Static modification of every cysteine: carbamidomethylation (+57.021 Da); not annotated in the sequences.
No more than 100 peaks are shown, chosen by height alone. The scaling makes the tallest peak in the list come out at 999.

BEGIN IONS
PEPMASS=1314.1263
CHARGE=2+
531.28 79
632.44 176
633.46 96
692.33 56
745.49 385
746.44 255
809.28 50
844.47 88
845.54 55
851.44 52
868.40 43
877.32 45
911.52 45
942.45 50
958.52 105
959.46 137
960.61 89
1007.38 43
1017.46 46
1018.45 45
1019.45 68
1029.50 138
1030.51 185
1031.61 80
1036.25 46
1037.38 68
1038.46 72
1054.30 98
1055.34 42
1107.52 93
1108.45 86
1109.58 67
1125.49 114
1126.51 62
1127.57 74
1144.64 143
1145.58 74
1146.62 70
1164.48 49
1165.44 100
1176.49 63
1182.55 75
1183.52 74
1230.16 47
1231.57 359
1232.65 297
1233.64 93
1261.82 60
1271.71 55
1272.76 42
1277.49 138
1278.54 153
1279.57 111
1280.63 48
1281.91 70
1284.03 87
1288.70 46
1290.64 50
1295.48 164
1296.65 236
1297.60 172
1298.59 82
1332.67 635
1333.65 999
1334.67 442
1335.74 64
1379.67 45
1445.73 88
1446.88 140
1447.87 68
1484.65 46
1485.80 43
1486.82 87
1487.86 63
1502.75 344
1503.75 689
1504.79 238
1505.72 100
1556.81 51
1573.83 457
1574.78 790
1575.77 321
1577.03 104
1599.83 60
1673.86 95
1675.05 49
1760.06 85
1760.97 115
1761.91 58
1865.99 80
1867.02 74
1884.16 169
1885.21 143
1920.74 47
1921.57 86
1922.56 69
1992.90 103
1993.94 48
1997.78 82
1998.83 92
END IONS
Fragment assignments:
mz,ion
531.28,y4
632.44,y5
745.49,y6
844.47,y7
958.52,y8
1029.50,y9
1144.64,y10
1231.57,y11
1332.67,y12
1445.73,y13
1502.75,y14
1573.83,y15
1760.06,y17
868.40,b7
1054.30,b9
1125.49,b10
1182.55,b11
1295.48,b12
1127.57,y10-NH3
1484.65,y14-H2O
1556.81,y15-NH3
851.44,b7-NH3
1037.38,b9-NH3
1107.52,b10-H2O
1164.48,b11-H2O
1165.44,b11-NH3
1277.49,b12-H2O
1278.54,b12-NH3
1379.67,b13-NH3
633.46,y5 isotope
845.54,y7 isotope
1055.34,b9 isotope
1145.58,y10 isotope
1232.65,y11 isotope
1279.57,b12-NH3 isotope
1760.97,y17 isotope
Best candidate: LYNDMACSVAGITSDANVLTNELR (99%)
Precursor error: +0.5 ppm
Share of listed intensity explained: 39%
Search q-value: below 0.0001
Protein: Proteasome subunit alpha type (A0A8W8HWN1)
Taxon: Magallana gigas
Precursor neutral mass: 2626.238 Da
Residues whose order the peaks leave open: L1-C7, S8-V9, N21-R24

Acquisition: Derived from Magallana gigas. Conditions of this sample: material: gill mitochondria; extract: phosphoprotein-enriched mitochondrial proteins. Enzyme: trypsin. Fragment masses are of low resolution, good to about 0.5 m/z.